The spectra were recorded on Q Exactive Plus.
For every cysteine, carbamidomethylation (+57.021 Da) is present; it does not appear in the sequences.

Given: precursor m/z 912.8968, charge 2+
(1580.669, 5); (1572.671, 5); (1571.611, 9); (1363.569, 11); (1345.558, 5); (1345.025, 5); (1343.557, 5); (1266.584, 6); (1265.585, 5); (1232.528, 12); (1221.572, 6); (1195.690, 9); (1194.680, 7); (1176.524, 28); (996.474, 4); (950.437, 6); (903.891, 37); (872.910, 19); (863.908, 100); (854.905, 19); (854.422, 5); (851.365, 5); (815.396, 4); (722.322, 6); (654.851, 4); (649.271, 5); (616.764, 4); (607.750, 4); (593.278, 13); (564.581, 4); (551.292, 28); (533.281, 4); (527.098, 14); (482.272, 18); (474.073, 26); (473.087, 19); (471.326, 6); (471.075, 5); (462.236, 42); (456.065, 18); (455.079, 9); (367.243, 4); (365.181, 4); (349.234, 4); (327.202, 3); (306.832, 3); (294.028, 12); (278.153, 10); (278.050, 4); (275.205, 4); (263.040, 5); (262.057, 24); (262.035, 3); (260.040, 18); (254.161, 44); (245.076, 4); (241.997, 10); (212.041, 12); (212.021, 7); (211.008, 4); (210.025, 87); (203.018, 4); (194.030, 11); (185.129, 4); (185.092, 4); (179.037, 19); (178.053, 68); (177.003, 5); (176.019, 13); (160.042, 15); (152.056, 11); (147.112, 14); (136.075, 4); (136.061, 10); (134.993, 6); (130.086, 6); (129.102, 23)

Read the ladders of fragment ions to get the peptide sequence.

Neutral mass 1823.779 Da (precursor m/z 912.8968, 2+).

The y series is read from the C-terminus and starts from water plus a proton (19.018):
y1 147.112: +128.094 = K
y2 278.153: +131.041 = M
y3 365.181: +87.028 = S
y4 462.236: +97.055 = P
y5 593.278: +131.042 = M
y6 722.322: +129.044 = E
y7 851.365: +129.043 = E
y8 950.437: +99.072 = V
y10 1176.524: +226.087 = perhaps E + P (order unknown)
Taking the last y ion from MH+ leaves 648.26 = an unassigned stretch

b series, N-terminal residue first, counted from a proton (1.007):
b2 254.161: +253.154 = perhaps P + R (order unknown)
b3 367.243: +113.082 = L/I
b4 482.272: +115.029 = D
b5 649.271: +166.999 = S(+79.97)
b(n) 1232.528: +583.257 = an unassigned stretch
b(n) 1363.569: +131.041 = M

These singly charged ions give only part of the sequence: [253.154]LDS(+79.97)[226.087]VEEMPSMK. L = Leu or Ile.

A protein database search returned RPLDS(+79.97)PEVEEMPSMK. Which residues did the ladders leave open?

- RP: calculated 253.154, observed 253.154
- PE: calculated 226.095, observed 226.087
Total: 1823.783 Da calculated, 1823.779 Da from the precursor.

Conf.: 98%
Fragment assignments: 863.908 precursor-H3PO4++; 254.161 b2; 462.236 y4; 903.891 precursor-H2O++; 551.292 b5-H3PO4; 1176.524 y10; 129.102 y1-H2O; 482.272 b4; 147.112 y1; 593.278 y5; 1232.528 b10; 1363.569 b11; 278.153 y2; 1571.611 y13; 722.322 y6; 1266.584 b11-H3PO4 iso1; 130.086 y1-NH3; 950.437 y8; 1265.585 b11-H3PO4; 851.365 y7; 649.271 b5; 1345.558 b11-H2O; 616.764 b10++; 349.234 b3-H2O; 367.243 b3; 607.750 b10-H2O++; 185.092 int PS; 365.181 y3